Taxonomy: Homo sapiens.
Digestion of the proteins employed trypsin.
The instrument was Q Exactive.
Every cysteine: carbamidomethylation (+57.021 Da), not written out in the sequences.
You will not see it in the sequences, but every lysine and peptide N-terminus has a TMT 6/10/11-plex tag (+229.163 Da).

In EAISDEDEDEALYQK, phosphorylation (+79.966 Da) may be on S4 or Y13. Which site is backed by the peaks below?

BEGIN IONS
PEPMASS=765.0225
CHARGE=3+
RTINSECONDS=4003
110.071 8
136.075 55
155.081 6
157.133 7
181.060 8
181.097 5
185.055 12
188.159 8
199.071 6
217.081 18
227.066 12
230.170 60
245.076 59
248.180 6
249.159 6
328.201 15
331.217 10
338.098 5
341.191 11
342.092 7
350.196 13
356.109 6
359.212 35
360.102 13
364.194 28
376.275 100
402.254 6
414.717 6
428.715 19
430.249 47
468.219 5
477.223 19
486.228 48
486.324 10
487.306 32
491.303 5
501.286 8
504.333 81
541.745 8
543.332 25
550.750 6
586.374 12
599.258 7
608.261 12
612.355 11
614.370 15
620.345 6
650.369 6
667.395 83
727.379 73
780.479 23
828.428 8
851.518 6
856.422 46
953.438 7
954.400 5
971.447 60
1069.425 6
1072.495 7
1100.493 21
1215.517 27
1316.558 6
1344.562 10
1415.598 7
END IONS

The site is S4, that is, EAIS[Phospho]DEDEDEALYQK. A modification at S4 accounts for y3 at 667.395, y4 at 780.479 and y5 at 851.518, whereas one at Y13 does not.

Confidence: 99%
Matched peaks: y1 (376.275) | y2 (504.333) | y3 (667.395) | y4 (780.479) | y5 (851.518) | b1 (359.212) | b2 (430.249) | b3 (543.332) | b6 (954.400) | b7 (1069.425) | y2-H2O (486.324) | y2-NH3 (487.306) | y3-NH3 (650.369) | b4-H3PO4 (612.355) | b5-H3PO4 (727.379) | b6-H3PO4 (856.422) | b7-H3PO4 (971.447) | b8-H3PO4 (1100.493) | b9-H3PO4 (1215.517) | b10-H3PO4 (1344.562) | b11-H3PO4 (1415.598) | a1 (331.217) | a2 (402.254) | internal DE-CO (217.081) | internal DE-H2O (227.066) | internal DE (245.076) | internal DED-H2O (342.092) | internal DED (360.102) | imm Y (136.075) | intact tag (230.170)